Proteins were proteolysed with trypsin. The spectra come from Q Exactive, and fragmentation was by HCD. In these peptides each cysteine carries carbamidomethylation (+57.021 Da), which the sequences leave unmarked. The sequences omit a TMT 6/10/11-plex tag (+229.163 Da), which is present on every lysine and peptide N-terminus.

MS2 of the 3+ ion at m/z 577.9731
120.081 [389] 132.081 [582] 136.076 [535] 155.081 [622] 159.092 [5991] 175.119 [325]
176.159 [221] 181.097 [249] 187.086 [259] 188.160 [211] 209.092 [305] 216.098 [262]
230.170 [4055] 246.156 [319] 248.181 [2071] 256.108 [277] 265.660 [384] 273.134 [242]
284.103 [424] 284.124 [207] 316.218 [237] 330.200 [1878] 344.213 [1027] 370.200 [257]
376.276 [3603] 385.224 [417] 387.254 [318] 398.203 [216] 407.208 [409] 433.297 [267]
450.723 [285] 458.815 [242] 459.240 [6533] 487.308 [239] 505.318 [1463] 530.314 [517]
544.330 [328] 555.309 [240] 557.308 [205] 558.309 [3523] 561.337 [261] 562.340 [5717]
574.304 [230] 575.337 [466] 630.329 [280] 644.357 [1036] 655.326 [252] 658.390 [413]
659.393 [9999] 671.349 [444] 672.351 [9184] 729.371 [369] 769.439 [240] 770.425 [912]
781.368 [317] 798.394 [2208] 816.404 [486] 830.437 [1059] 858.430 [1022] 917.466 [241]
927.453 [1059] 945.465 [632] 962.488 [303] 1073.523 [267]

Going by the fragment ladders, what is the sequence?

The precursor is at m/z 577.9731, its charge is 3+, and its neutral mass is 1730.897 Da.

Take water plus a proton (19.018) as the start and read the y series from the C-terminus:
y1 376.276: +357.258 = K(+229.16)
y2 505.318: +129.042 = E
y3 562.340: +57.022 = G
y4 659.393: +97.053 = P
Last y -> MH+ (whole peptide): 1072.51 = a stretch of undetermined residues

Start at 1.007 (a proton) and follow the b series from the N-terminus:
b1 344.213: +343.206 = N with the terminal +229.16
b2 459.240: +115.027 = D
b3 558.309: +99.069 = V
b4 672.351: +114.042 = N
b5 858.430: +186.079 = W
b6 945.465: +87.035 = S
b7 1073.523: +128.058 = Q

Peptide matched to the spectrum: NDVNWSQPGEK, computed mass 1730.899 Da.

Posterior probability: 0.99
Peak assignments: 155.08 int(PG), 159.09 W immonium, 216.10 int(SQ), 230.17 cleaved tag, 284.12 int(PGE), 316.22 a1, 330.20 y4^2, 344.21 b1, 376.28 y1, 385.22 y5-H2O^2, 459.24 b2, 487.31 y2-H2O, 505.32 y2, 530.31 a3, 544.33 y3-H2O, 558.31 b3, 562.34 y3, 644.36 a4, 655.33 b4-NH3, 659.39 y4, 672.35 b4, 769.44 y5-H2O, 770.43 y5-NH3, 830.44 a5, 858.43 b5, 917.47 a6, 927.45 b6-H2O, 945.47 b6, 1073.52 b7